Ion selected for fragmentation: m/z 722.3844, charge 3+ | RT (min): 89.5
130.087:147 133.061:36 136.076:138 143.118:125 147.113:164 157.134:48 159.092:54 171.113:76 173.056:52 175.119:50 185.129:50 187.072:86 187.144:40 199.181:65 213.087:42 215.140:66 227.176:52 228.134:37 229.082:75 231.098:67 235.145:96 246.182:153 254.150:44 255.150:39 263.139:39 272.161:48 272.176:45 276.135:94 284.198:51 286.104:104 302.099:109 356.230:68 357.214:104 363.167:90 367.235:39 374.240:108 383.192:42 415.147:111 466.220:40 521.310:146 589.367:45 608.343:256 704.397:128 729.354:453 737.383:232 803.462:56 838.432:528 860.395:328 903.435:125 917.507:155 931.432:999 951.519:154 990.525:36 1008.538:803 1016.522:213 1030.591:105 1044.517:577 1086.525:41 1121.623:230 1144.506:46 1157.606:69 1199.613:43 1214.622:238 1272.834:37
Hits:
1. REGTIGDMAILGITESFQVK (99%)
Calculated monoisotopic mass: 2164.1198 Da
Error: +5.3 ppm
Share of listed intensity explained: 82%
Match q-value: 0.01
Organism: Homo sapiens
Cleavage: one end was not made by the enzyme
Residues the ladder does not order: R1-D7
Peak identities:
y1 +K	147.113
y2 +V	246.182
y3 +Q	374.240
y4 +F	521.310
y5 +S	608.343
y6 +E	737.383
y7 +T	838.432
y8 +I	951.519
y9 +G	1008.538
y10 +L	1121.623
b7	729.354
b8 +M	860.395
b9 +A	931.432
b9^2	466.220
b10 +I	1044.517
b11 +L	1157.606
b12 +G	1214.622
y1-17	130.087
y3-18	356.230
y3-17	357.214
y9-18	990.525
a9	903.435
a10	1016.522
int. IG-28	143.118
int. AI-28	157.134
int. IG	171.113
int. GD	173.056
int. AI	185.129
int. EG	187.072
int. TI-28	187.144
int. IL-28	199.181
int. TE-18	213.087
int. TI	215.140
int. IL	227.176
int. QV	228.134
int. TE	231.098
int. GTI-18	254.150
int. GTI	272.161
int. FQ	276.135
int. ILG	284.198
int. SFQ	363.167

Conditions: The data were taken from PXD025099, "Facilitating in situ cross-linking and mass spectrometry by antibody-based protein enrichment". Species sampled: Homo sapiens. The sample: material: cells; treatment: in situ cross-linking with DSS; extract: anti-CCT antibody immunoprecipitation. Proteolysis: trypsin. The spectra come from Q Exactive HF, and fragmentation was by HCD.